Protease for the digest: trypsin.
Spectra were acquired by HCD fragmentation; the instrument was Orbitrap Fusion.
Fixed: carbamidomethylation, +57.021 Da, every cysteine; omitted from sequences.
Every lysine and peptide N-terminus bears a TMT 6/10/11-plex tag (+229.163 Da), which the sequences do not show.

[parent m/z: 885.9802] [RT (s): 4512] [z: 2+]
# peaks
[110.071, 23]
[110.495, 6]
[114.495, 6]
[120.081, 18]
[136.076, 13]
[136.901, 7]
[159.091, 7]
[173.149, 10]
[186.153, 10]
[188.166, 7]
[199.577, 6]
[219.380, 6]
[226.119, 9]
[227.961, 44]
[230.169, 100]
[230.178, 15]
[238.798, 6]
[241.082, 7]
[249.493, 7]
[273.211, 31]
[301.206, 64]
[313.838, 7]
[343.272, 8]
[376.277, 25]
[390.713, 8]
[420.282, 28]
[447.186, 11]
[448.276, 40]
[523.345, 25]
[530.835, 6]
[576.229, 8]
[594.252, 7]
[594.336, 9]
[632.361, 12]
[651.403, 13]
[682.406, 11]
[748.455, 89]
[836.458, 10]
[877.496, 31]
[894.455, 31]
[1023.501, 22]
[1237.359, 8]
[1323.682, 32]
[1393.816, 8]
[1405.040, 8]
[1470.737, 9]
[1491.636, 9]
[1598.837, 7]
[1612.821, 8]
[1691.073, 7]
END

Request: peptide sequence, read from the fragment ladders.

The precursor at m/z 885.9802 with charge 2+ has a neutral mass of 1769.946 Da.

Start at 19.018 (water plus a proton) and follow the y series from the C-terminus:
y1 376.277: +357.259 = K(+229.16)
y2 523.345: +147.068 = F
y3 651.403: +128.058 = Q
y4 748.455: +97.052 = P
y5 877.496: +129.041 = E
y(n) 1323.682: +446.186 = residues not identified by this step
y(n) 1470.737: +147.055 = F
From the final y ion to the whole peptide (MH+): 300.22 = A with the terminal +229.16

b series, read from the N-terminus, beginning at a proton (1.007):
b1 301.206: +300.199 = A with the terminal +229.16
b2 448.276: +147.070 = F
b4 632.361: +184.085 = a gap that fits P + S (order open)
b6 894.455: +262.094 = a gap that fits D + F, or M + M (order open)
b7 1023.501: +129.046 = E

Reading, N- to C-terminus: AF[184.085 Da][262.094 Da]EPQFK (unresolved stretches are given as masses).

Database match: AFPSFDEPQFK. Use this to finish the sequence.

Gap 184.085 -> PS (184.085)
Gap 262.094 -> FD (262.095)
Peptide mass: 1769.939 Da (calculated).

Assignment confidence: confident
Peaks accounted for: immonium F (120.081), internal PQ (226.119), intact tag (230.169), a1 (273.211), b1 (301.206), y1 (376.277), a2 (420.282), internal PSFD (447.186), b2 (448.276), y2 (523.345), internal PSFDE (576.229), b4 (632.361), y3 (651.403), y4 (748.455), y5 (877.496), b6 (894.455), b7 (1023.501), y9 (1323.682), y10 (1470.737)